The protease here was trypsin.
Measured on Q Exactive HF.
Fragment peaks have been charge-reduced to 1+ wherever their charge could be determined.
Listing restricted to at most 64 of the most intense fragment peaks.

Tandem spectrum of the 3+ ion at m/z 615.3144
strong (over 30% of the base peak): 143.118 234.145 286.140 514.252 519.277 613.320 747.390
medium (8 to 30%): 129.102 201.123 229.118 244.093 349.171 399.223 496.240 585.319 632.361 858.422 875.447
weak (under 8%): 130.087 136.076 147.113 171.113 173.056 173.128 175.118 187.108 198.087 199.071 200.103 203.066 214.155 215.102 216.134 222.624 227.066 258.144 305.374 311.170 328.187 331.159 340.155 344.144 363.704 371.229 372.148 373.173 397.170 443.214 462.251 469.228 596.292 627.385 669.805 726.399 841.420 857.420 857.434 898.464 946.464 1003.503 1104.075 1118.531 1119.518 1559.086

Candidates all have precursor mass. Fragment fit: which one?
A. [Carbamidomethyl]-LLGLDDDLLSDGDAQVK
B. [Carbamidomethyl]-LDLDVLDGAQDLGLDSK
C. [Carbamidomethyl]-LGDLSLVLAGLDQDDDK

Candidate B. b and y ions with a match: 2 for A, 16 for B and 2 for C.

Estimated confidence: probable
Annotated peaks: 129.102 (y1-H2O), 130.087 (y1-NH3), 143.118 (a1), 147.113 (y1), 171.113 (b1), 173.056 (internal-DG), 187.108 (internal-DV-CO), 200.103 (internal-AQ), 201.123 (internal-DL-CO), 203.066 (internal-DS), 215.102 (internal-DV), 216.134 (y2-H2O), 222.624 (y4-H2O^2), 229.118 (internal-DL), 234.145 (y2), 244.093 (internal-QD), 258.144 (a2), 286.140 (b2), 328.187 (internal-LDV), 331.159 (y3-H2O), 344.144 (internal-DLD), 349.171 (y3), 371.229 (a3), 372.148 (internal-DGAQ), 373.173 (internal-GLDS), 399.223 (b3), 443.214 (internal-DLDV), 462.251 (y4), 496.240 (b4-H2O), 514.252 (b4), 519.277 (y5), 613.320 (b5), 632.361 (y6), 726.399 (b6), 747.390 (y7), 857.434 (y8-H2O), 858.422 (y8-NH3), 875.447 (y8), 1003.503 (y10), 1118.531 (y11)